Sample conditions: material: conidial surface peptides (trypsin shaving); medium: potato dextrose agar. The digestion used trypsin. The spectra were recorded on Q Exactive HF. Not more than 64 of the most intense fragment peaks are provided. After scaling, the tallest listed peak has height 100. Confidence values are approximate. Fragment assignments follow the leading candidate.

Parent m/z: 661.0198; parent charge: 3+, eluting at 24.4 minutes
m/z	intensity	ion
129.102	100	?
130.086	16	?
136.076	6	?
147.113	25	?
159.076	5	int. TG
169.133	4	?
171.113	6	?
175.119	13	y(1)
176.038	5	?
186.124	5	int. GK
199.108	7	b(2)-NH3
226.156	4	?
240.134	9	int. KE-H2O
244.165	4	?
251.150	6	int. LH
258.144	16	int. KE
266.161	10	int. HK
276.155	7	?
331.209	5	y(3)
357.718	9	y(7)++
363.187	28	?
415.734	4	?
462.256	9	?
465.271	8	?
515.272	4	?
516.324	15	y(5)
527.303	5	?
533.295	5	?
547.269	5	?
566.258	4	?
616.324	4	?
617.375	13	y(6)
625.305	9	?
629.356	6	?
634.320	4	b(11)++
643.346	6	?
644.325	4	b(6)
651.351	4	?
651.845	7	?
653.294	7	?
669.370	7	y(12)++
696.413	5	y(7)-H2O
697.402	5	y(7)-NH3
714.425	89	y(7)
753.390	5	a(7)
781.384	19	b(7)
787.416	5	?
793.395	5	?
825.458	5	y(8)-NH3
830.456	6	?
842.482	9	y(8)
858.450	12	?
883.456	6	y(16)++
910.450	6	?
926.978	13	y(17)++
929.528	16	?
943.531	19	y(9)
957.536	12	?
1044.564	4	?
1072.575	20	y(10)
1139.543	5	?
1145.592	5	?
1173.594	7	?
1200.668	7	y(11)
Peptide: KSGEELHKETQPTGKVGR, 99%
Mods: none | Theoretical neutral mass: 1980.0389 Da | Precursor error: -0.6 ppm | Matched intensity: 47% | Cleavages seen: 12 of 17 | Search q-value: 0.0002 | Residues whose order the peaks leave open: G3-L6, G14-K15, V16-G17
Looks chimeric with: NKRQPYAVSEK [z=2] - y(1) (147.11) | y(2) (276.16) | y(3) (363.19) | y(4) (462.26) | b(4) (527.30) | y(5) (533.30) | b(6) (787.42) | b(9) (1044.56) | b(10) (1173.59)